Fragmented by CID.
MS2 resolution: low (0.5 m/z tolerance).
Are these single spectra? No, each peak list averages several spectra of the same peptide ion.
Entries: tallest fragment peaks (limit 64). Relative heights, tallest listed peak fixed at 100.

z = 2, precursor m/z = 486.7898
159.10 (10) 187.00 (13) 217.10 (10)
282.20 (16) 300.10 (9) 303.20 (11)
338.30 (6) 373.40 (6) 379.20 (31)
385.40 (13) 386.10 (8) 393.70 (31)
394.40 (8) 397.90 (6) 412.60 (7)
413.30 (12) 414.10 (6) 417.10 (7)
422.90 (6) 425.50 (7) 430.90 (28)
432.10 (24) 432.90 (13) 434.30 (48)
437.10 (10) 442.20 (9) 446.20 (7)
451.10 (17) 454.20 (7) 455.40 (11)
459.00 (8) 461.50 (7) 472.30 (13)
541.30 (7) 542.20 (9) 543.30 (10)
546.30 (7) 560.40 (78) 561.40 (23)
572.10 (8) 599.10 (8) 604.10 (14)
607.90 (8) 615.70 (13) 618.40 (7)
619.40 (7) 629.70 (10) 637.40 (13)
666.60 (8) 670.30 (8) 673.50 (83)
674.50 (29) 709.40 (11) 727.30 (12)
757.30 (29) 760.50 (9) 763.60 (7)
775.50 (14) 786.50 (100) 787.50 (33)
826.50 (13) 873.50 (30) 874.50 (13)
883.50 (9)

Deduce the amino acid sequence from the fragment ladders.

The neutral mass calculated from the precursor m/z 486.7898 and charge 2+ is 971.565 Da.

y ions, from the C-terminus, starting at water plus a proton (19.018):
y? 303.20: +284.18 = tentatively F + H, or H + M(+15.99), or K/Q + R, order unknown
y? 560.40: +257.20 = tentatively A + W, or E + K/Q, or R + T, order unknown
y? 673.50: +113.10 = L/I
y? 786.50: +113.00 = L/I
y? 873.50: +87.00 = S
Between the last y ion and the whole peptide (MH+): 99.07 = V

b series, reading in from the N-terminus, initial value a proton (1.007):
b? 187.00: +185.99 = tentatively W, or A + D, or E + G, or S + V, order unknown
b? 300.10: +113.10 = L/I
b? 413.30: +113.20 = L/I
b? 541.30: +128.00 = K/Q
b? 670.30: +129.00 = E
b? 727.30: +57.00 = G
b? 826.50: +99.20 = V
From the final b ion to the full peptide (MH+, water subtracted): 128.06 = K/Q

We match the spectrum to VSLIQEGVK, calculated mass 971.565 Da. The ladders do not distinguish L from I or K from Q.

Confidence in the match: 99%
Ion assignments: 159.10 a2; 187.00 b2; 282.20 b3-H2O; 300.10 b3; 303.20 y3; 393.70 y7(2+); 413.30 b4; 541.30 b5; 543.30 y5-NH3; 560.40 y5; 561.40 y5 isotope; 670.30 b6; 673.50 y6; 674.50 y6 isotope; 709.40 b7-H2O; 727.30 b7; 786.50 y7; 787.50 y7 isotope; 826.50 b8; 873.50 y8; 874.50 y8 isotope